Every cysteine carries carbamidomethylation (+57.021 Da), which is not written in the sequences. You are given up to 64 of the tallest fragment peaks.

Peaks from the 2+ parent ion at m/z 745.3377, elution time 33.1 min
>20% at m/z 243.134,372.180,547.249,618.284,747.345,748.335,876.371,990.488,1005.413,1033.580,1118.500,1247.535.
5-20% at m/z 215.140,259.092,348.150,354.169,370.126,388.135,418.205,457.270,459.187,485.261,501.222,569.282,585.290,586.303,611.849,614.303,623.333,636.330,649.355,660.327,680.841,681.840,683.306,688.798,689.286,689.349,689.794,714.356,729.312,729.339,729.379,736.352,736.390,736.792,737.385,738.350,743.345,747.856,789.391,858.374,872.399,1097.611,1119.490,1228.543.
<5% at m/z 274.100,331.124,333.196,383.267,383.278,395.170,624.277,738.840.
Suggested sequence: IEELEEEAENER (likely, 75%)
Fragment annotation: 215.140 = a2, 243.134 = b2, 259.092 = internal EE, 354.169 = b3-H2O, 370.126 = internal EEE-H2O, 372.180 = b3, 388.135 = internal EEE, 418.205 = y3, 485.261 = b4, 501.222 = internal EELE, 547.249 = y4, 614.303 = b5, 618.284 = y5, 624.277 = y10++, 688.798 = y11++, 729.312 = y6-H2O, 743.345 = b6, 858.374 = y7-H2O, 872.399 = b7, 876.371 = y7, 1005.413 = y8, 1118.500 = y9, 1247.535 = y10

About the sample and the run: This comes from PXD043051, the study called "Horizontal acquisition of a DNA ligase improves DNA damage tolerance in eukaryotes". The sample was taken from Adineta vaga. Conditions of this sample: material: whole animal soluble protein extract. Enzyme used for proteolysis: trypsin. MS/MS acquired on timsTOF Pro.